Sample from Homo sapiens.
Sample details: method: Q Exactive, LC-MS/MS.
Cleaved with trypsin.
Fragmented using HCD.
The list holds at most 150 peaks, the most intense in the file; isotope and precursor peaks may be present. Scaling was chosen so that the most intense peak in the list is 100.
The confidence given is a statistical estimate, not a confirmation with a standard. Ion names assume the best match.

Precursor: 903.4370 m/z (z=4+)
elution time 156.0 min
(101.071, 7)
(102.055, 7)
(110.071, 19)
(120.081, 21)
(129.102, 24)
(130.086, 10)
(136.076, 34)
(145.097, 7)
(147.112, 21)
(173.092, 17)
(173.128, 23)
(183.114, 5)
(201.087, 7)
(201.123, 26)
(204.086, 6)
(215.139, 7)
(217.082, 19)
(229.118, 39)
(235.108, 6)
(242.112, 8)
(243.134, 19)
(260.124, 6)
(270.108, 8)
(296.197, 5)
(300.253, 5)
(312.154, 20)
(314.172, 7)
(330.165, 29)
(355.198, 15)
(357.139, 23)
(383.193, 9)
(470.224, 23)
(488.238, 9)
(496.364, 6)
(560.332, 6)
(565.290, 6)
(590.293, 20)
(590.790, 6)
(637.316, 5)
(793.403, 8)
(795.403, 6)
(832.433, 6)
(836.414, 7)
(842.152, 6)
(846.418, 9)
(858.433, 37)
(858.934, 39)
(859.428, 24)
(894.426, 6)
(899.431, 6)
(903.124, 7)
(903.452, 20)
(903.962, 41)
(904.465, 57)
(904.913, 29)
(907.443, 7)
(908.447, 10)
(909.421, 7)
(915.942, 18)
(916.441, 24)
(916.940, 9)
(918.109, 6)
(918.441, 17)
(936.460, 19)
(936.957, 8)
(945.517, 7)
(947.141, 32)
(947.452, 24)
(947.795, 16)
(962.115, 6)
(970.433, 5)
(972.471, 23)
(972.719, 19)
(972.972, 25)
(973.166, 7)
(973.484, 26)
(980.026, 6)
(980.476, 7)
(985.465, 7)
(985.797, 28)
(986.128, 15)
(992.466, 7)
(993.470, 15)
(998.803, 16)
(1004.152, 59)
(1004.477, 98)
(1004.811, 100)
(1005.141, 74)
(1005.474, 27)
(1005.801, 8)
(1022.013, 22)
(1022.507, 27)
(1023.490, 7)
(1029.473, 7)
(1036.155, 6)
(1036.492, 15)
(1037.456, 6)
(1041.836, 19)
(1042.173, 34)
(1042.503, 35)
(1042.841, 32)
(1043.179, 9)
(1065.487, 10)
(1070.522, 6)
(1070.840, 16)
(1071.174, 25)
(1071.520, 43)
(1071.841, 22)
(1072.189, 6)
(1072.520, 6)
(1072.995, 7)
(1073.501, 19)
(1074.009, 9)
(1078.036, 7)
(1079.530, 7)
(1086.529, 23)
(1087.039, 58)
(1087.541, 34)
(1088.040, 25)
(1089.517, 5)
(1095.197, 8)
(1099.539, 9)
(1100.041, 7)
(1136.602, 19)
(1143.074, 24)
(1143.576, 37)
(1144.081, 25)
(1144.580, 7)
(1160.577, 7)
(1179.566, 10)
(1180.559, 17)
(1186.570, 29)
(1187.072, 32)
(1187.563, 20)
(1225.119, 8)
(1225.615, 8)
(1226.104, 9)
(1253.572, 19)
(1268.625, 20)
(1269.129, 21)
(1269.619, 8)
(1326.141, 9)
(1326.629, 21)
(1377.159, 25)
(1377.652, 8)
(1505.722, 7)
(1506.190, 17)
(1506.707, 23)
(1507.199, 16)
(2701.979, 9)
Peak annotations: 1004.152 y26 3+, 1087.039 y18 2+ isotope, 858.934 y14 2+ isotope, 229.118 b2, 1143.576 y19 2+ isotope, 858.433 y14 2+, 1042.503 y27 3+ 2nd isotope, 136.076 immonium Y, 1042.173 y27 3+ isotope, 1087.541 y18 2+ 2nd isotope, 1042.841 y27 3+ 3rd isotope, 330.165 b3, 1022.507 y17 2+ isotope, 201.123 a2, 1144.081 y19 2+ 2nd isotope, 1071.174 y28 3+ isotope, 972.972 y16 2+ isotope, 1088.040 y18 2+ 3rd isotope, 129.102 y1-H2O, 1143.074 y19 2+, 859.428 y14 2+ 2nd isotope, 916.441 y15 2+ isotope, 470.224 b5-H2O, 972.471 y16 2+, 1086.529 y18 2+, 1022.013 y17 2+, 147.112 y1, 312.154 b3-H2O, 590.293 y9 2+, 936.460 y7-NH3, 1041.836 y27 3+, 110.071 immonium H, 915.942 y15 2+, 1070.840 y28 3+, 1065.487 y8-NH3, 1179.566 y9, 130.086 y1-NH3, 383.193 b4-H2O, 916.940 y15 2+ 2nd isotope, 488.238 b5, 242.112 int(TAS-H2O), 102.055 immonium E, 907.443 y15-NH3 2+, 1505.722 y26 2+, 1144.580 y19 2+ 3rd isotope, 1078.036 y18-NH3 2+, 590.790 y9 2+ isotope, 260.124 int(TAS), 560.332 y4, 1089.517 b21-H2O 2+
Candidates:
#1 IDTASLGDSTDSYIEVLDGSRVHPETYEWARK	90%
Modifications: none
Molecular formula: C157H240N42O56
Monoisotopic mass: 3609.7223 Da
Precursor error: -1.0 ppm
Intensity explained: 41%
Source protein: Transcription elongation factor SPT6 (SUPT6H, Q7KZ85)
Protein positions: 1037-1068